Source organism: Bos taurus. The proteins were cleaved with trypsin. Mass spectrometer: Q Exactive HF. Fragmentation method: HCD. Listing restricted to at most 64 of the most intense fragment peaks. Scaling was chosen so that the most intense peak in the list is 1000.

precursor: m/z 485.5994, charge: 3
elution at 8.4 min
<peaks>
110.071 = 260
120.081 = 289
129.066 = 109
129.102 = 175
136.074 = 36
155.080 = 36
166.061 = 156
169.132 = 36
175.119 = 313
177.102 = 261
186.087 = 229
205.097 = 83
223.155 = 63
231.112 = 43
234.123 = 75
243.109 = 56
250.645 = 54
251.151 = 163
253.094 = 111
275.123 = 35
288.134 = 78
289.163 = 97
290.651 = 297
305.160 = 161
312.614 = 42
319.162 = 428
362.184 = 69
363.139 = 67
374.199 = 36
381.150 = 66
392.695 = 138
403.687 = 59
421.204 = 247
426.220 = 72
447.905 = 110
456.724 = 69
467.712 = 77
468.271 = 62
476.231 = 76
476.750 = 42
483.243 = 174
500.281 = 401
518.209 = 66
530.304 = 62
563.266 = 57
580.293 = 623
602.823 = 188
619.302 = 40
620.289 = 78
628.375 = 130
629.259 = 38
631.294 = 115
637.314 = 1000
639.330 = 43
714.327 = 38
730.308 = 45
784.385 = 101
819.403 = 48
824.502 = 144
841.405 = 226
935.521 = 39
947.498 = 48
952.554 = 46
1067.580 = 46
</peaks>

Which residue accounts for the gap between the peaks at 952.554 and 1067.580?
The residue matching the gap of 115.026 is aspartate (D), residue mass 115.027.

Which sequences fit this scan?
{"IHHDQPVKPLDR": "99%"}

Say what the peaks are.
y1 175.119
y4 500.281
y4(2+) 250.645
y5 628.375
y7 824.502
y8 952.554
y9 1067.580
y10(2+) 602.823
y11(3+) 447.905
b2 251.151
b5 631.294
y8-NH3 935.521
y8-NH3(2+) 468.271
a2 223.155
int(HDQ) 381.150
int(HHDQ) 518.209
imm. H 110.071